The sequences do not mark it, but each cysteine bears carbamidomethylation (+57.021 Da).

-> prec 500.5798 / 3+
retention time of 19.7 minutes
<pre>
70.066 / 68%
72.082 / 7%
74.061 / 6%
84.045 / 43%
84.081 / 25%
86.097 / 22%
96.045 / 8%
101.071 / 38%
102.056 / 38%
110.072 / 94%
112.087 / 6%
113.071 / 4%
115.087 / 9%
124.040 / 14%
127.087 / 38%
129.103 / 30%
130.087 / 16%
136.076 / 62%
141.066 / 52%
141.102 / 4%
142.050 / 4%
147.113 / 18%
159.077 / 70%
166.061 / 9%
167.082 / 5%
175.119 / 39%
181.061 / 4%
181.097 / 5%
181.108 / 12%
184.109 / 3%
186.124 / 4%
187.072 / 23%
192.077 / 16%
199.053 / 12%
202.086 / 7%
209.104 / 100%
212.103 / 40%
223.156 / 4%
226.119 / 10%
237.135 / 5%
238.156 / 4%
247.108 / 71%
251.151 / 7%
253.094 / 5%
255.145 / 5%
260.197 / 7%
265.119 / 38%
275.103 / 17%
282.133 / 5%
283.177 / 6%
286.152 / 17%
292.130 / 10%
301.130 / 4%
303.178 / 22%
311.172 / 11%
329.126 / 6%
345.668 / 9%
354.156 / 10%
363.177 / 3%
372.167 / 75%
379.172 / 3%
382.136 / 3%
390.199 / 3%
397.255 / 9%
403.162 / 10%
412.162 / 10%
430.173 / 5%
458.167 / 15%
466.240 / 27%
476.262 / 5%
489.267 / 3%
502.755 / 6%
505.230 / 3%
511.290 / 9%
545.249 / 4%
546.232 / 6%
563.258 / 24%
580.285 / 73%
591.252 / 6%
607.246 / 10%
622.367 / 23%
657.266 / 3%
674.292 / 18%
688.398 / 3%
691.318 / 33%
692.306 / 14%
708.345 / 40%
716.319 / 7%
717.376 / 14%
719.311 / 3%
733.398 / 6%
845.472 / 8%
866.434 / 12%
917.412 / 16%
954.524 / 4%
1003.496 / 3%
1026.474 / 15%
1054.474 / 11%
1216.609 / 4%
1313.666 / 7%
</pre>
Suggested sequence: GEPNVHDEPQHIK (0.99)
Precursor error: +0.7 ppm | Observed mass: 1498.718 Da | Order not shown by the fragments: G1-E2, N4-V5, D7-E8, P9-Q10
Fragment ions:
immonium H: 110.072
a2: 159.077
immonium P: 70.066
immonium E-H2O: 84.045
immonium E: 102.056
immonium Q: 101.071
y1-H2O: 129.103
immonium K-NH3: 84.081
internal PNVHD: 563.258
b2: 187.072
y5: 622.367
immonium L/I: 86.097
y5-NH3^2+: 303.178
y1: 147.113
y1-NH3: 130.087
internal PNVHDE: 692.306
y7: 866.434
internal PNV: 311.172
y3: 397.255
immonium V: 72.082
y2: 260.197
y11: 1313.666
y6-H2O: 733.398
y1^2+: 74.061
internal PQHI: 476.262
y10: 1216.609
y8: 1003.496
internal HDE: 382.136
internal PQH: 363.177

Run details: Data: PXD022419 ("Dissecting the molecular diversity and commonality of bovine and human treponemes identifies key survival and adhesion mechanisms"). Digested with trypsin. The instrument used was Q Exactive.